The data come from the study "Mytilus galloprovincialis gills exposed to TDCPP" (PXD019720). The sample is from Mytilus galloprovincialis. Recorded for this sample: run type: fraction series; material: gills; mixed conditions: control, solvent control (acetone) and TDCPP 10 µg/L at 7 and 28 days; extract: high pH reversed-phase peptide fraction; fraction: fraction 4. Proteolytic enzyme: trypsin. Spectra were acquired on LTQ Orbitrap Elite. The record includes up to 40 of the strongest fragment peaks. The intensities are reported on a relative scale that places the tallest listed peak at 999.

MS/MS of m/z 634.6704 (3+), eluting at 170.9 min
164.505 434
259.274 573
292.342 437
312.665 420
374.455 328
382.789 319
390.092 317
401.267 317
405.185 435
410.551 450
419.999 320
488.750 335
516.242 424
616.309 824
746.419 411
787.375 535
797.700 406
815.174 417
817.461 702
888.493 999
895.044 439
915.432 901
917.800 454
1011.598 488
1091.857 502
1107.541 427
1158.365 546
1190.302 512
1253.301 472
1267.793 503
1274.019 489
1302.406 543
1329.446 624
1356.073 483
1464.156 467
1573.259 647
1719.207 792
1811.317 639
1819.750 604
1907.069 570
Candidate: [TMT6plex]-GVDDNGAGVAAMLEVVR
P(correct): 0.90
Formula: C77[13C]4H137N22[15N]O27S; Calculated mass: 1900.9880 Da; Mass error: +0.7 ppm; Cleavages seen: 6 of 16; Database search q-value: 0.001; Neutral mass: 1900.989 Da; Order not fixed by the main ion series: G1-D4, N5-G6, A7-G8, M12-R17
Marked peaks: 888.493 is y8, 915.432 is b8, 616.309 is b4, 817.461 is y7, 787.375 is b6, 746.419 is y6